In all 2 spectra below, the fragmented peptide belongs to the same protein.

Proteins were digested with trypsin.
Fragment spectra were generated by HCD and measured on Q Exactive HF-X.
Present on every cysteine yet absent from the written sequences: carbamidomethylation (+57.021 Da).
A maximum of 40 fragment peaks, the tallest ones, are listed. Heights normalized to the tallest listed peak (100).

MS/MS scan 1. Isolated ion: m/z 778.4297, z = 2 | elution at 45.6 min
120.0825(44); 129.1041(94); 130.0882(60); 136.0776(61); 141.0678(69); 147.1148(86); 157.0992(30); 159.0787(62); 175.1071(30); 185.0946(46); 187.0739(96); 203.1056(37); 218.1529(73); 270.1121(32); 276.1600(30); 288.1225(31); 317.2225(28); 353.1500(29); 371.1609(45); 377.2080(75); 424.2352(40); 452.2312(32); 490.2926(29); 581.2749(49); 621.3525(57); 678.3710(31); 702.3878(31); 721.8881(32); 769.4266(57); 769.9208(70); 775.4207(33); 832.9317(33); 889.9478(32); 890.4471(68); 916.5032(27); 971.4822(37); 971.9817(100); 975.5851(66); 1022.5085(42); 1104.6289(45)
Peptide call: LSNHEGLTTLLTEK
Probability: 99%
Ions assigned: {"y1": 147.1148, "y2": 276.1600, "y3": 377.2080, "y4": 490.2926, "y9": 975.5851, "y10": 1104.6289, "y11^2": 621.3525, "y12^2": 678.3710, "y13^2": 721.8881, "b4": 452.2312, "b5": 581.2749, "y1-18": 129.1041, "y1-17": 130.0882, "a4": 424.2352, "prec-18^2": 769.4266, "prec-17^2": 769.9208}

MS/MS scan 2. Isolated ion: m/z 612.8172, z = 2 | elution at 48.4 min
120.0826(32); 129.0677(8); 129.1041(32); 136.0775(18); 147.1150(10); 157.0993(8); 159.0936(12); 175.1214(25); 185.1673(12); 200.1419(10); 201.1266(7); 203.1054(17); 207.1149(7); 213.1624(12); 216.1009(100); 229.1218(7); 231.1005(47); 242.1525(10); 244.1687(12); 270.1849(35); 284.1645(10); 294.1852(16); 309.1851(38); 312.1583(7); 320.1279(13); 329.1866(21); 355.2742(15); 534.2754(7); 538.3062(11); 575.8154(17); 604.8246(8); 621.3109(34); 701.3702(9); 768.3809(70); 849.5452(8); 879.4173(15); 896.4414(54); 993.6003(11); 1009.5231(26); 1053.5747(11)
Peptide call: TNIQFSMIDR
Probability: 99%
Ions assigned: {"y1": 175.1214, "y4": 534.2754, "y5": 621.3109, "y6": 768.3809, "y7": 896.4414, "y8": 1009.5231, "b2": 216.1009, "b3": 329.1866, "y7-17": 879.4173, "b3-17": 312.1583, "internal ID-28": 201.1266, "internal ID": 229.1218, "internal IQ": 242.1525, "immonium F": 120.0826}

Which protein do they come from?
Tyrosine-protein kinase CpsD (RAK27_08225, A0AAW9K4L9, Carnobacterium maltaromaticum).

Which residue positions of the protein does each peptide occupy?
TNIQFSMIDR (40-49), LSNHEGLTTLLTEK (101-114).

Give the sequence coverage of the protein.
They cover 10% of the protein, 24 of its 241 residues.